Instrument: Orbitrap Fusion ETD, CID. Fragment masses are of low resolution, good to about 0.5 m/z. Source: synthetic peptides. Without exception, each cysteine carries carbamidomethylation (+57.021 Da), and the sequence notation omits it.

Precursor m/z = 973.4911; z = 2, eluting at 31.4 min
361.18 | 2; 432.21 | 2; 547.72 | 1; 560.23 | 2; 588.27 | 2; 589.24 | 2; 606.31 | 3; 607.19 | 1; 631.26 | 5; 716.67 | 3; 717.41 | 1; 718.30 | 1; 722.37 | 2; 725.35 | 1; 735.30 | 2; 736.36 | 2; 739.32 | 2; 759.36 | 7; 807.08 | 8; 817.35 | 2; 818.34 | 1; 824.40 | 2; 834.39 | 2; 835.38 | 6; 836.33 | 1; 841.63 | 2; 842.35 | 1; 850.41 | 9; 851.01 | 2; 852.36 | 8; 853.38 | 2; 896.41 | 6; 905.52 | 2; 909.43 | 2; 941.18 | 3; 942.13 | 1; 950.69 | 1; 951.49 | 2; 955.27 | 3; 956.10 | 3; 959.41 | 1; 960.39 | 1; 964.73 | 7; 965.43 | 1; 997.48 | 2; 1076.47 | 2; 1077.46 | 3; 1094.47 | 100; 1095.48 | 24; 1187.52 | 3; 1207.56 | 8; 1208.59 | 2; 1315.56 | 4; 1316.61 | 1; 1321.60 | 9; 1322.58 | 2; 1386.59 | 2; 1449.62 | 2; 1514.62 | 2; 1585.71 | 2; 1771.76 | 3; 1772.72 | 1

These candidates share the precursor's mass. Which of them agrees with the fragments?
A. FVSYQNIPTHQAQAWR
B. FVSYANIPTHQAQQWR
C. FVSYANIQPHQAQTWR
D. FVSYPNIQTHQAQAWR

Answer: A

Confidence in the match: very strong, 99%
Interpreted peaks:
361.18 → y2
432.21 → y3
560.23 → y4
631.26 → y5
759.36 → y6
896.41 → y7
997.48 → y8
1094.47 → y9
1207.56 → y10
1321.60 → y11
1449.62 → y12
807.08 → y13++
850.41 → y14++
739.32 → b6
852.36 → b7
1187.52 → b10
1315.56 → b11
1386.59 → b12
1585.71 → b14
1771.76 → b15
1077.46 → y9-NH3
722.37 → b6-NH3
834.39 → b7-H2O
835.38 → b7-NH3
836.33 → b7-NH3 13C
853.38 → b7 13C
1095.48 → y9 13C
1208.59 → y10 13C
1316.61 → b11 13C
1322.58 → y11 13C
1772.72 → b15 13C